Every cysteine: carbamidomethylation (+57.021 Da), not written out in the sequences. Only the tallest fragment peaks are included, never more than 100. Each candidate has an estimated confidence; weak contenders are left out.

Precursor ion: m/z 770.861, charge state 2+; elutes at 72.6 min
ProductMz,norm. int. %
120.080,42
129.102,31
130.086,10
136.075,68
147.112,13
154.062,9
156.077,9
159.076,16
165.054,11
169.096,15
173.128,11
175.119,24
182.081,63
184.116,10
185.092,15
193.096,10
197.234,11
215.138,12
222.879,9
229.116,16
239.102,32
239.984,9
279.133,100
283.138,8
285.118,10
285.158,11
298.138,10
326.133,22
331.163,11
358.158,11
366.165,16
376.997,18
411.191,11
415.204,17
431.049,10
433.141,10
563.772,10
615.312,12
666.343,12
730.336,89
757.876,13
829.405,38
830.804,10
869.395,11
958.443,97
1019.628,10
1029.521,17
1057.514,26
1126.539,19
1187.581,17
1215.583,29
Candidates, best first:
#1 REDTLDVEVSASGY (confidence 0.99)
Calculated monoisotopic mass: 1539.7053 Da | Bond coverage: 8 of 13 | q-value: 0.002 | Order not fixed by the main ion series: R1-L5, S10-A11
Annotated peaks: b8 958.44, b6 730.34, immonium Y 136.08, y1 182.08, b7 829.41, y2 239.10, b11 1215.58, b9 1057.51, y3 326.13, b10-H2O 1126.54, a11 1187.58, b7 2+ 415.20, a9 1029.52, internal LD 229.12, internal SA 159.08, b5 615.31, internal TL 215.14, b10-H2O 2+ 563.77

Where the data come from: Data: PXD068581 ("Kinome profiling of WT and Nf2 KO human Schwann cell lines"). The specimen is from Homo sapiens. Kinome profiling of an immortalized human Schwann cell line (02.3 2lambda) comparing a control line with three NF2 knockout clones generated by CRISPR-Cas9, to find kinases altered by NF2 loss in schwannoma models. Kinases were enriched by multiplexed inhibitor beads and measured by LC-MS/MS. Sample details: strain: hTERT ipn02.3 2lambda Schwann cell line; material: cultured Schwann cells; genotype: NF2 knockout; clone: NF2 knockout clone 3; medium: DMEM with 10% fetal bovine serum; extract: multiplexed kinase inhibitor bead (MIB) enrichment. The proteins underwent trypsin digestion. These are HCD spectra acquired on Q Exactive HF.